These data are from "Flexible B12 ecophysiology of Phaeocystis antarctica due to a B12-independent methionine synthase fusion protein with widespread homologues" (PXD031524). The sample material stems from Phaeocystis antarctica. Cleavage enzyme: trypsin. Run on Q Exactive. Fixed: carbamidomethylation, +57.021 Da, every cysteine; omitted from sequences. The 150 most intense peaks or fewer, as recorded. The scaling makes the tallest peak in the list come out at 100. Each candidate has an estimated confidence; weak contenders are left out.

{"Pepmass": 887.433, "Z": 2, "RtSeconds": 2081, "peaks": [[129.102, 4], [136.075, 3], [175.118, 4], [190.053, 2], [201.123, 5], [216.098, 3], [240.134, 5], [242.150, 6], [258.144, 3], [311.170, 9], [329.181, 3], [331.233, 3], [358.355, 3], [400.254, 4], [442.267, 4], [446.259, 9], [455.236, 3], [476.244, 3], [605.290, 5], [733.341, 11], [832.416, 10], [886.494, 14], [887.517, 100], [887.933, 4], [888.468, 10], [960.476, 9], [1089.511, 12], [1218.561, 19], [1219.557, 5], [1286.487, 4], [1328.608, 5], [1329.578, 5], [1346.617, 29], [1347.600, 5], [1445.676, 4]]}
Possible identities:
- LGSAVQEEQVQEEATR, 99%
Modified residues: none
Elemental formula: C72H120N22O30
Explained intensity: 44%
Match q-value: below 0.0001
Source protein: Protochlorophyllide reductase (PANT1444_LOCUS17884, A0A7S0HXR4)
Protein positions: 302-317
Fragment matches: 175.12 = y1; 216.10 = int GSA; 240.13 = b3-H2O; 258.14 = b3; 311.17 = b4-H2O; 329.18 = b4; 476.24 = y4; 605.29 = y5; 733.34 = y6; 832.42 = y7; 960.48 = y8; 1089.51 = y9; 1218.56 = y10; 1219.56 = y10 isotope; 1328.61 = y11-H2O; 1329.58 = y11-NH3; 1346.62 = y11; 1445.68 = y12